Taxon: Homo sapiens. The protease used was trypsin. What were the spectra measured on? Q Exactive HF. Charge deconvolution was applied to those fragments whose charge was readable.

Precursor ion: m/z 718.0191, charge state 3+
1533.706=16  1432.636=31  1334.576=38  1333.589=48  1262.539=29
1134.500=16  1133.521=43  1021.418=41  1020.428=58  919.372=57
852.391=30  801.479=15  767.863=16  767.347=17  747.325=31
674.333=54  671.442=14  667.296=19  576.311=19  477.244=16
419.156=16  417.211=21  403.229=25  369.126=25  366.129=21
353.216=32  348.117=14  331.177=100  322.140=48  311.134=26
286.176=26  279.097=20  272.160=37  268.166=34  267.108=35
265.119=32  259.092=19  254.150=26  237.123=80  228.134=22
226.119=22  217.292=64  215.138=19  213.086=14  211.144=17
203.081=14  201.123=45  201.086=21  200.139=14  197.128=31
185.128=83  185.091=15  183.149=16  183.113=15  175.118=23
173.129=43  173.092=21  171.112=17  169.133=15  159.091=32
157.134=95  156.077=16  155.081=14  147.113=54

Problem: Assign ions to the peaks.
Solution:
  147.113 y1 +K
  369.126 y2 +C[+119.0041]
  747.325 y5 +HQL
  919.372 y7 +GD
  1020.428 y8 +T
  1133.521 y9 +L
  1262.539 y10 +E
  1333.589 y11 +A
  667.296 y11++
  1432.636 y12 +V
  1533.706 y13 +T
  767.347 y13++
  185.128 b2 +LA
  286.176 b3 +T
  268.166 b3-H2O
  157.134 a2
  254.150 int GIT-H2O
  272.160 int GIT
  322.140 int TYG

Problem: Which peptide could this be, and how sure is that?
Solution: LATYGITVAELTGDHQLC[+119.0041]K
Certainty: 0.90
Competing matches: none

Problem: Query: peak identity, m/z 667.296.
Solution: It is y11++ at m/z 667.296: the last 11 residues (AELTGDHQLCK), charge 2+.

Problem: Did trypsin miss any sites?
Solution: Missed sites: 0.

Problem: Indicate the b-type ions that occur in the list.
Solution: b2 and b3.

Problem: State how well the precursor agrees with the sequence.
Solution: The theoretical m/z is 718.0186, which gives an error of +0.7 ppm.